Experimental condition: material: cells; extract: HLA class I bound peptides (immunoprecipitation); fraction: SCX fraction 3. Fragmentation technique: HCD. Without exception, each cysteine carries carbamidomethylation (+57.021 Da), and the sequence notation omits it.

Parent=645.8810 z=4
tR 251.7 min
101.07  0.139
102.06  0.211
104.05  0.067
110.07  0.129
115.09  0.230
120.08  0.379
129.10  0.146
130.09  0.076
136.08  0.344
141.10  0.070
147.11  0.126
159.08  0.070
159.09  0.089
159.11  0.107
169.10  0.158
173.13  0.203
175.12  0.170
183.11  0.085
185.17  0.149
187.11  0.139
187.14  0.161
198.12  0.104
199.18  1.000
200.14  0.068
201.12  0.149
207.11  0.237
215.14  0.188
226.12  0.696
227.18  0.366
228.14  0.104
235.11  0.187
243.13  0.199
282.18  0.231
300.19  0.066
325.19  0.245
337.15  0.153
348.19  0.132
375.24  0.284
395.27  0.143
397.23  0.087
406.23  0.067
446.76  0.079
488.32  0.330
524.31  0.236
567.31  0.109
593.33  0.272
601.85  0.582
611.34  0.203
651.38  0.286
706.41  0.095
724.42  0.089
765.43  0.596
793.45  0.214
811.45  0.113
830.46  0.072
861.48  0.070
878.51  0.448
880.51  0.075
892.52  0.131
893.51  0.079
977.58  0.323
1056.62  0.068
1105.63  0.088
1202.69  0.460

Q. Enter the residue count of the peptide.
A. Its length is 23 residues.

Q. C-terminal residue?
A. Residue: arginine (R).

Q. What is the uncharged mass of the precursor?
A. 2579.495 Da. Working: subtract the proton mass 1.00728 from the m/z, then multiply by 4.

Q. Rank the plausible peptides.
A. LIPALLESLSVLEPQVLNYLSLR (99%)

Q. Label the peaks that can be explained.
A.
175.12: y1
375.24: y3
488.32: y4
651.38: y5
765.43: y6
878.51: y7
977.58: y8
1105.63: y9
1202.69: y10
601.85: y10²⁺
227.18: b2
395.27: b4
861.48: y7-NH3
593.33: y10-NH3²⁺
199.18: a2
141.10: internal-PA-CO
159.11: internal-SV-CO
169.10: internal-PA
173.13: internal-SL-CO
183.11: internal-SL-H2O
187.11: internal-SV
198.12: internal-PQ-CO
200.14: internal-QV-CO
201.12: internal-SL
215.14: internal-LE-CO
226.12: internal-PQ
228.14: internal-QV
243.13: internal-LE
282.18: internal-IPA
300.19: internal-LSV
325.19: internal-PQV
524.31: internal-PALLE
611.34: internal-PALLES
101.07: immonium Q
102.06: immonium E
136.08: immonium Y